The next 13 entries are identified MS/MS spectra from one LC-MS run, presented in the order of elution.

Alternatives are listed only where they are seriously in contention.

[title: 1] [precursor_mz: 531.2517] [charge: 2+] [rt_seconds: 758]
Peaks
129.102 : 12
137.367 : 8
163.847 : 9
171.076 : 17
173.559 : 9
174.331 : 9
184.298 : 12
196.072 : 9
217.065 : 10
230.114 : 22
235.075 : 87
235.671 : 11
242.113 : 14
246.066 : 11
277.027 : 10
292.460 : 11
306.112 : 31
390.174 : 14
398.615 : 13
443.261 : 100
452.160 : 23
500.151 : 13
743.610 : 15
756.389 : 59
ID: M[Oxidation]SAPTDPAQK
Conf.: probable, 90%
Could also be: nothing close
Calculated mass: 1060.4859 Da; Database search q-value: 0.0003; Stretches of unproven order: M1-S2, P4-D6, P7-K10
Marked peaks: 443.261 -> y4; 235.075 -> b2; 756.389 -> y7; 306.112 -> b3; 171.076 -> b2-CH4SO; 242.113 -> b3-CH4SO; 129.102 -> y1-H2O; 217.065 -> b2-H2O

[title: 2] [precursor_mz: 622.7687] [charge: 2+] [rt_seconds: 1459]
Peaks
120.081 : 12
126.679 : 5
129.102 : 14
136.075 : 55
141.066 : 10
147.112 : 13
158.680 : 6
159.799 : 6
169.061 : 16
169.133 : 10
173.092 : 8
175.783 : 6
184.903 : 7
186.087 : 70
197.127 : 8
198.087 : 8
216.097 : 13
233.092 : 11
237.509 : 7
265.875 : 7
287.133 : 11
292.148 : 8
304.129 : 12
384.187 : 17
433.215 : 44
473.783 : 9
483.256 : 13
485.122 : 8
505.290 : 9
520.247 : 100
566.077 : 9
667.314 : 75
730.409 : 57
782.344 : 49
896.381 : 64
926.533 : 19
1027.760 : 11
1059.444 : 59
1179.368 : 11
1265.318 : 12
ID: ANYNDFSSNGR
Conf.: confident, 99%
Could also be: nothing close
Calculated mass: 1243.5218 Da; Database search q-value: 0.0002; Stretches of unproven order: A1-N2, S8-R11
Marked peaks: 520.247 -> y5; 667.314 -> y6; 186.087 -> b2; 896.381 -> y8; 1059.444 -> y9; 136.075 -> Y immonium; 782.344 -> y7; 433.215 -> y4; 169.061 -> b2-NH3; 120.081 -> F immonium

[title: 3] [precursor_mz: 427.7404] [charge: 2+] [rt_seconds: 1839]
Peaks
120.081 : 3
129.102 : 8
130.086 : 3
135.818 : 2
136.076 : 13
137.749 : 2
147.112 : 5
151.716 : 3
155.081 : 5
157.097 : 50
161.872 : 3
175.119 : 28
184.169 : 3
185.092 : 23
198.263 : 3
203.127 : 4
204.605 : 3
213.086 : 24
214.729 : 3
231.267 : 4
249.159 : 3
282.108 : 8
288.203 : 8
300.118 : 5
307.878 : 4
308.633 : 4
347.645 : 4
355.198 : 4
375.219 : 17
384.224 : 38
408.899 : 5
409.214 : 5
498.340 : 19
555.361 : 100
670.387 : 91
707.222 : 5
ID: SPDGPLLR
Conf.: confident, 99%
Could also be: nothing close
Calculated mass: 853.4658 Da; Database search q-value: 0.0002; Stretches of unproven order: P5-L6
Marked peaks: 555.361 -> y5; 670.387 -> y6; 157.097 -> a2; 384.224 -> y7++; 175.119 -> y1; 213.086 -> internal-PD; 185.092 -> b2; 498.340 -> y4; 375.219 -> y7-H2O++; 282.108 -> b3-H2O; 288.203 -> y2; 155.081 -> internal-GP; 300.118 -> b3

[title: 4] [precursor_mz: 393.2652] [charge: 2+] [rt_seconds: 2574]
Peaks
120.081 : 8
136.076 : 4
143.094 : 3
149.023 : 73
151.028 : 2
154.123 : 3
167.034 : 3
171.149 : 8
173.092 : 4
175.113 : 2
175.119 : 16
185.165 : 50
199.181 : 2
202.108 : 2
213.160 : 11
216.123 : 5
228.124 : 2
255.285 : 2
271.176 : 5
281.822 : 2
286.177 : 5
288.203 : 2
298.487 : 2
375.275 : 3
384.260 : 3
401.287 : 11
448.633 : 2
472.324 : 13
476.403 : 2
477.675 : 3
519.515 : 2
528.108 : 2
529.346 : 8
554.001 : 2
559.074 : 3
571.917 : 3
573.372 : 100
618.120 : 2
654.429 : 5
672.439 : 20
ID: IVTALLR
Conf.: confident, 99%
Could also be: nothing close
Calculated mass: 784.5171 Da; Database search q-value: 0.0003; Stretches of unproven order: none
Marked peaks: 573.372 -> y5; 185.165 -> a2; 672.439 -> y6; 175.119 -> y1; 472.324 -> y4; 213.160 -> b2; 401.287 -> y3; 286.177 -> internal-TAL; 271.176 -> y2-NH3; 654.429 -> y6-H2O; 173.092 -> internal-TA; 384.260 -> precursor-H2O++; 288.203 -> y2

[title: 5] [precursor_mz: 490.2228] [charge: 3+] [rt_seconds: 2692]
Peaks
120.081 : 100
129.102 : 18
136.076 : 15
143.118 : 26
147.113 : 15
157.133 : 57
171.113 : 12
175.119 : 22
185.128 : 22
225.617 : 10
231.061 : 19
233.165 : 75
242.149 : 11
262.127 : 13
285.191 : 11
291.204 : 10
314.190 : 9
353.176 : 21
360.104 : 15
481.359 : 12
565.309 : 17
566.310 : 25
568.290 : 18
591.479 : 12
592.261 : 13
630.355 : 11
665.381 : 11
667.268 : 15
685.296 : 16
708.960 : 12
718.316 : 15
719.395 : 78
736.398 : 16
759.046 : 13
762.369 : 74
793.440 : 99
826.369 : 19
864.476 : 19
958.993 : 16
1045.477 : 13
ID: VADDELGHFYM[Oxidation]R
Conf.: probable, 90%
Could also be: nothing close
Calculated mass: 1467.6453 Da; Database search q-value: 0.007; Stretches of unproven order: D4-L6, G7-M11
Marked peaks: 120.081 -> F immonium; 762.369 -> y6-CH4SO; 143.118 -> a2; 175.119 -> y1; 826.369 -> y6; 568.290 -> y4-CH4SO; 685.296 -> y11++; 136.076 -> Y immonium; 360.104 -> internal-DDE; 592.261 -> y9++; 171.113 -> b2

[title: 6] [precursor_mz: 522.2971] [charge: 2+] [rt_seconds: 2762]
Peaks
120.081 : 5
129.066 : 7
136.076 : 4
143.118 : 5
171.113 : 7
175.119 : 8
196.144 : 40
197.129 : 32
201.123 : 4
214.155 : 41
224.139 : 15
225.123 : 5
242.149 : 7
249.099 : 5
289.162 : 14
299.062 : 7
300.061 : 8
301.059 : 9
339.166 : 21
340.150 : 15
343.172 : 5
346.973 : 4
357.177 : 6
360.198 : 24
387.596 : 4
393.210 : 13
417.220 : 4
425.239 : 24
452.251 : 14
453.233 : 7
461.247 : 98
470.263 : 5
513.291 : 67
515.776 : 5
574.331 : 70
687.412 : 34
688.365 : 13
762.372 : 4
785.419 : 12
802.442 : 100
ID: QIDLITAGGR
Conf.: confident, 99%
Could also be: nothing close
Calculated mass: 1042.5771 Da; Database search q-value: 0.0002; Stretches of unproven order: Q1-I2
Marked peaks: 802.442 -> y8; 461.247 -> y5; 574.331 -> y6; 513.291 -> precursor-H2O++; 214.155 -> a2; 687.412 -> y7; 360.198 -> y4; 339.166 -> b3-H2O; 340.150 -> b3-NH3; 224.139 -> b2-H2O; 452.251 -> b4-H2O; 289.162 -> y3; 393.210 -> y8-NH3++; 785.419 -> y8-NH3; 175.119 -> y1; 242.149 -> b2; 129.066 -> internal-AG; 453.233 -> b4-NH3; 357.177 -> b3; 470.263 -> b4; 225.123 -> b2-NH3; 343.172 -> y4-NH3

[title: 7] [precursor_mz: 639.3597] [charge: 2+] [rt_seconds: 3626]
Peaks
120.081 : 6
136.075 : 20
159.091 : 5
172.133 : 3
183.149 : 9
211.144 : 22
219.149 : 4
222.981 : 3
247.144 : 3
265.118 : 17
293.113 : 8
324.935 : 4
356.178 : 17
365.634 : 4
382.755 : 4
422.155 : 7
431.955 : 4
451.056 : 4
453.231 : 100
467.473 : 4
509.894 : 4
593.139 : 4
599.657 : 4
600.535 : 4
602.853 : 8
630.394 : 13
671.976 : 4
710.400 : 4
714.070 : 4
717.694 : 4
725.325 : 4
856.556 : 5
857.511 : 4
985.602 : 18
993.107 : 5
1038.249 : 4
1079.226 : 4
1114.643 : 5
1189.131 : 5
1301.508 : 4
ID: YEELLDLVRK
Conf.: probable, 90%
Could also be: nothing close
Calculated mass: 1276.7027 Da; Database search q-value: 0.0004; Stretches of unproven order: D6-K10
Marked peaks: 136.075 -> Y immonium; 985.602 -> y8; 265.118 -> a2; 630.394 -> y5; 293.113 -> b2; 422.155 -> b3; 1114.643 -> y9; 856.556 -> y7

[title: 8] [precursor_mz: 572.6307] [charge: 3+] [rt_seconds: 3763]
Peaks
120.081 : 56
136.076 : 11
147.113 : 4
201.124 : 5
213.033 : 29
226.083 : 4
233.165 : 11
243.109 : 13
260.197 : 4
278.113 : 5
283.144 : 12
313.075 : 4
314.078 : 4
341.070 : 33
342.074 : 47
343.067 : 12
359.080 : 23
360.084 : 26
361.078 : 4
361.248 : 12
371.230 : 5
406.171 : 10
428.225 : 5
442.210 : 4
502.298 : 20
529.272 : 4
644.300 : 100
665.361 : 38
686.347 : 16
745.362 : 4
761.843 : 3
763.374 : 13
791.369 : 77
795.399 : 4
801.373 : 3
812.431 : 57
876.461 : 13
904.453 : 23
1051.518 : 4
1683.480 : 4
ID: VRGDTDFIFYNQLK
Conf.: confident, 99%
Could also be: nothing close
Calculated mass: 1714.8679 Da; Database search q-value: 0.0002; Stretches of unproven order: V1-D4, N11-Q12
Marked peaks: 644.300 -> b6; 791.369 -> b7; 812.431 -> y6; 120.081 -> b2-NH3++; 665.361 -> y5; 904.453 -> b8; 502.298 -> y4; 243.109 -> internal-NQ; 876.461 -> a8; 763.374 -> a7; 136.076 -> Y immonium; 406.171 -> internal-YNQ; 428.225 -> b4; 278.113 -> internal-YN; 371.230 -> y3-NH3; 795.399 -> y6-NH3; 1051.518 -> b9; 147.113 -> y1; 529.272 -> b5; 260.197 -> y2

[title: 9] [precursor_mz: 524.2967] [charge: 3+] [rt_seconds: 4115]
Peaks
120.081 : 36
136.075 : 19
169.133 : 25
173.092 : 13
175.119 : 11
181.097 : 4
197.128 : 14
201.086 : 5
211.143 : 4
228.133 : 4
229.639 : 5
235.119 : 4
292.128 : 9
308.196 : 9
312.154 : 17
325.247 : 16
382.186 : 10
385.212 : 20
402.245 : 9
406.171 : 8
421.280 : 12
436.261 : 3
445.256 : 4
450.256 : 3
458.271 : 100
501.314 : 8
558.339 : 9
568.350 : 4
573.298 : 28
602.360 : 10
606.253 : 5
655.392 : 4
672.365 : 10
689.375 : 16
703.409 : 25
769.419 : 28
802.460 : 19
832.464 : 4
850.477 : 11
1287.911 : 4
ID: FPHPPLLPVDPVSR
Conf.: confident, 99%
Could also be: nothing close
Calculated mass: 1569.8667 Da; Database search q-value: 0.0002; Stretches of unproven order: F1-H3, P4-L6, P11-S13
Marked peaks: 458.271 -> y4; 120.081 -> F immonium; 769.419 -> y7; 573.298 -> y5; 169.133 -> internal-PV-CO; 385.212 -> y7++; 802.460 -> b7; 312.154 -> internal-PVD; 689.375 -> b6; 197.128 -> internal-PV; 421.280 -> internal-PPLL; 175.119 -> y1; 672.365 -> y6; 382.186 -> b3; 308.196 -> internal-PPL; 229.639 -> y4++; 655.392 -> internal-PHPPLL; 445.256 -> internal-HPPL; 211.143 -> internal-PL; 235.119 -> internal-PH; 450.256 -> b8++

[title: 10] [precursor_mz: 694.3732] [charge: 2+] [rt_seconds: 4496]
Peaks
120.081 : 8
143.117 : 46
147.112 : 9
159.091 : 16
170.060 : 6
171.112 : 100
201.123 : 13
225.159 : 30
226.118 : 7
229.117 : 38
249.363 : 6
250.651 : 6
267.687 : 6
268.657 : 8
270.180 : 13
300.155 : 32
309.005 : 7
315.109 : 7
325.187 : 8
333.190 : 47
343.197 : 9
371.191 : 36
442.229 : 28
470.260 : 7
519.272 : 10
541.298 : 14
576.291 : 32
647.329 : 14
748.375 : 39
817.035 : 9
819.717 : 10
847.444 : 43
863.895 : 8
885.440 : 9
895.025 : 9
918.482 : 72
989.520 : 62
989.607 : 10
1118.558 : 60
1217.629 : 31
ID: VAVEAAVTAGWWK
Conf.: confident, 99%
Could also be: nothing close
Calculated mass: 1386.7296 Da; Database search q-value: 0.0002; Stretches of unproven order: V1-A2
Marked peaks: 171.112 -> b2; 918.482 -> y8; 989.520 -> y9; 1118.558 -> y10; 333.190 -> y2; 143.117 -> a2; 847.444 -> y7; 748.375 -> y6; 229.117 -> internal-VE; 371.191 -> internal-AVEA; 576.291 -> y4; 300.155 -> internal-AVE; 1217.629 -> y11; 159.091 -> W immonium; 541.298 -> b6; 647.329 -> y5; 270.180 -> b3; 201.123 -> internal-VT; 519.272 -> y3; 147.112 -> y1; 343.197 -> internal-AAVT; 470.260 -> b5

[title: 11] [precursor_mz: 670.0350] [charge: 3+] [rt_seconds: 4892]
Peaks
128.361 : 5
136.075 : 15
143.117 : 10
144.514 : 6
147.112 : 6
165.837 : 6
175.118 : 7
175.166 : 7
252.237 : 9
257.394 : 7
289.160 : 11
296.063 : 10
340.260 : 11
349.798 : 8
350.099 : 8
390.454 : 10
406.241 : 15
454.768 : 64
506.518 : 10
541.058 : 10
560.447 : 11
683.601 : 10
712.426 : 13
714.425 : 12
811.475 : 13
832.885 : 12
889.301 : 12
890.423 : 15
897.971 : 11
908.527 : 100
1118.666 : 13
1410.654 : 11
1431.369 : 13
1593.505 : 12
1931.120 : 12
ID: AVEDALQYPIPPNAQLIR
Conf.: probable, 90%
Could also be: nothing close
Calculated mass: 2007.0789 Da; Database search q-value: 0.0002; Stretches of unproven order: A1-Y8, P9-I10, N13-I17
Marked peaks: 908.527 -> y8; 454.768 -> y8++; 406.241 -> y7++; 136.075 -> Y immonium; 890.423 -> b8; 1118.666 -> y10; 811.475 -> y7; 714.425 -> y6; 143.117 -> a2; 175.118 -> y1

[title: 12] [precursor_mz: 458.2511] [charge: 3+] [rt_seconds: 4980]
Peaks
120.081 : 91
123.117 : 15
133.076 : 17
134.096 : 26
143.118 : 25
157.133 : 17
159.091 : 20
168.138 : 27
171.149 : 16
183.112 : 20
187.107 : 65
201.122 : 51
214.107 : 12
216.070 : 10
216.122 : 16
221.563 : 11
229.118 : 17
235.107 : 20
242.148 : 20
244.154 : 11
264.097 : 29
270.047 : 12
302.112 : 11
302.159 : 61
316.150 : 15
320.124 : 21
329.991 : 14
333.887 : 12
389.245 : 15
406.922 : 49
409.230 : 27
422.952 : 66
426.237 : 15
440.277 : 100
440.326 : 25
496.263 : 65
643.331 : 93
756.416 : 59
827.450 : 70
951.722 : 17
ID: LDFGLALFSPHR
Conf.: confident, 99%
Could also be: nothing close
Calculated mass: 1371.7299 Da; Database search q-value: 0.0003; Stretches of unproven order: L1-D2, F3-L5, P10-R12
Marked peaks: 643.331 -> y5; 120.081 -> F immonium; 827.450 -> y7; 496.263 -> y4; 756.416 -> y6; 201.122 -> a2; 409.230 -> y3; 320.124 -> internal-DFG; 242.148 -> internal-GLA; 229.118 -> b2

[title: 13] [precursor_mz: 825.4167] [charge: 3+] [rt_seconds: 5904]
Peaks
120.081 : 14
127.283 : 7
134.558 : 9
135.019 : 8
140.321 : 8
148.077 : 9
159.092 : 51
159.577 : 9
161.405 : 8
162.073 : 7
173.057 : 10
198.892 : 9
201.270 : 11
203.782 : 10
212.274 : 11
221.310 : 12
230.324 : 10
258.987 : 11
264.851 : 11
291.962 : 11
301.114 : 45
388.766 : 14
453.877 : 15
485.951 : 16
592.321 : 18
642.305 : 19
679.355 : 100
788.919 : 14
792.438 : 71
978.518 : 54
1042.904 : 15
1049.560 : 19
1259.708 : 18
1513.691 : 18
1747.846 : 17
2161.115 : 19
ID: DGQVIETAQSADPLAWISAFQAR
Conf.: probable, 90%
Could also be: nothing close
Calculated mass: 2473.2238 Da; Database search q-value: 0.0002; Stretches of unproven order: D1-G2, V4-E6, T7-D12, P13-L14, A19-R23
Marked peaks: 679.355 -> y6; 792.438 -> y7; 978.518 -> y8; 159.092 -> W immonium; 301.114 -> b3; 1049.560 -> y9; 642.305 -> b6; 592.321 -> y5; 1259.708 -> y11; 120.081 -> F immonium; 173.057 -> b2

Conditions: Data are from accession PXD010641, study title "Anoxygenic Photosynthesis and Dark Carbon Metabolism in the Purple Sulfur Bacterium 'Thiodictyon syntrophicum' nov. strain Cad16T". This one is from Candidatus Thiodictyon syntrophicum str. Cad16. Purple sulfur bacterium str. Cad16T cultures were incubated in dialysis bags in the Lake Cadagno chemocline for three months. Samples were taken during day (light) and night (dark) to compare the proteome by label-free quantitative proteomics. Cleavage enzyme: trypsin. Instrument: Q Exactive; fragmentation: HCD.